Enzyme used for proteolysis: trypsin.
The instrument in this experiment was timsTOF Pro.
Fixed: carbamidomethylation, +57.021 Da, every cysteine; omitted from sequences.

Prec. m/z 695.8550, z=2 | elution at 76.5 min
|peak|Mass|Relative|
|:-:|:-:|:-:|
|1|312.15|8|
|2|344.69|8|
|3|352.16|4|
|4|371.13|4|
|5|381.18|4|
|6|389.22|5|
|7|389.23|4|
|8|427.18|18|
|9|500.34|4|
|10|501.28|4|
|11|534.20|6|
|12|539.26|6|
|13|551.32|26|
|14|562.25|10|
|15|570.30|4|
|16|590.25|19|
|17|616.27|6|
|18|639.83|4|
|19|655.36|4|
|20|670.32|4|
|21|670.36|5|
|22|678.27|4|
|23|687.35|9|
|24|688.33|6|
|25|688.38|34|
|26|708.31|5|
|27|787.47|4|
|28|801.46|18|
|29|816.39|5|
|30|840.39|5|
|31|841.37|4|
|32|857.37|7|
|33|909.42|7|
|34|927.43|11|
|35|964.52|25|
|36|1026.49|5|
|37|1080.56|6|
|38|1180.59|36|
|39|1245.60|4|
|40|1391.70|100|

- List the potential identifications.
  [Gln->pyro-Glu]-QVTDYLHSVFAK
Posterior probability: 99%

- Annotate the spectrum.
  * 551.32 = y5
* 688.38 = y6
* 344.69 = y6++
* 801.46 = y7
* 964.52 = y8
* 1180.59 = y10
* 312.15 = b3
* 427.18 = b4
* 590.25 = b5
* 840.39 = b7
* 927.43 = b8
* 1026.49 = b9
* 670.36 = y6-H2O
* 909.42 = b8-H2O
* 562.25 = a5
* 687.35 = precursor-NH3++